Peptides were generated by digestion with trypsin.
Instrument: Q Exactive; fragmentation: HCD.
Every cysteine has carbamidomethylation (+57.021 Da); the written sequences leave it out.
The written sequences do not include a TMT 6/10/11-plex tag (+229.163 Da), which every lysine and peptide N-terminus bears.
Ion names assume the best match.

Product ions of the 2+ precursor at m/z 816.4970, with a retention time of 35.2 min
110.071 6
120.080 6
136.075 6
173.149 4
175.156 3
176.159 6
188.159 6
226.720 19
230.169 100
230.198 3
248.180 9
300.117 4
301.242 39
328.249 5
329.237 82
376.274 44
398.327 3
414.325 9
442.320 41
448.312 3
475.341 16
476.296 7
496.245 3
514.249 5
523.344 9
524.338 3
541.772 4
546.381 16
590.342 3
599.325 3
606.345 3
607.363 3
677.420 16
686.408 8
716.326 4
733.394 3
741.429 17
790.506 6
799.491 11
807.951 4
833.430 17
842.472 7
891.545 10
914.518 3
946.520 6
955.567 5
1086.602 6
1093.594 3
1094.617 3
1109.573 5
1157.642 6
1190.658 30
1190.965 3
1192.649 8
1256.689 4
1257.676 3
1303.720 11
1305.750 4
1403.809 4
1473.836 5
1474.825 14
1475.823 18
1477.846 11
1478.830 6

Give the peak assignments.
intact tag 230.169, int(PSD) 300.117, a1 301.242, b1 329.237, y1 376.274, a2 414.325, b2 442.320, y2 475.341, int(PSDTI) 514.249, y3 546.381, y4 677.420, b5 741.429, y5 790.506, b6 842.472, y6 891.545, b7 955.567, b8 1086.602, y8 1093.594, b9 1157.642, y9 1190.658, b10 1256.689, b10 iso1 1257.676, y10 1303.720

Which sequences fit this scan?
#1 VLPSDTIMAVK [probable]

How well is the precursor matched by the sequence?
The calculated value is m/z 816.4940, and the resulting error is +3.7 ppm.

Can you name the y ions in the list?
y1, y2, y3, y4, y5, y6, y8, y9 and y10.

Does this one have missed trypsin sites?
Count: 0.

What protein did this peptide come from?
Ubiquitin receptor RAD23b (RAD23B, Q84L33), residues 17 to 27 (not unique: other genes encoding it, 1).